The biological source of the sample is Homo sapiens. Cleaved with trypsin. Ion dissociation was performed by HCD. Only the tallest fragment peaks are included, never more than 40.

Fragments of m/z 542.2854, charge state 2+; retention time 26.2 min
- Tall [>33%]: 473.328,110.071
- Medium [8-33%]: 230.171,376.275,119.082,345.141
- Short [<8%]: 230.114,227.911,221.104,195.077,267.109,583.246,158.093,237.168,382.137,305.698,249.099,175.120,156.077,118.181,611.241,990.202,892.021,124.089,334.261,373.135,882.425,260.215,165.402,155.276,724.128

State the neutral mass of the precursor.
Take the m/z, subtract 1.00728, multiply what remains by 2, and you get 1082.556 Da.

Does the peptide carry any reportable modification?
Yes; a TMT 6/10/11-plex tag on K7.

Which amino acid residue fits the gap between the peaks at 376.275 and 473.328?
The match is proline (P): gap 97.053, residue mass 97.053.

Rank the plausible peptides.
TQDEHPK(tmt) - very likely

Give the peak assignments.
110.071: imm. H | 230.114: b_2+ | 230.171: whole tag | 249.099: int EH-H2O | 267.109: int EH | 345.141: b_3+ | 373.135: int QDE | 376.275: y_1+ | 382.137: int DEH | 473.328: y_2+ | 583.246: a_5+ | 611.241: b_5+

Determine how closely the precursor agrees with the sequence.
The computed m/z is 542.2852; the error is therefore +0.3 ppm.

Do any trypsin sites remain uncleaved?
Missed cleavages: none.

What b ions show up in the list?
b2, b3 and b5.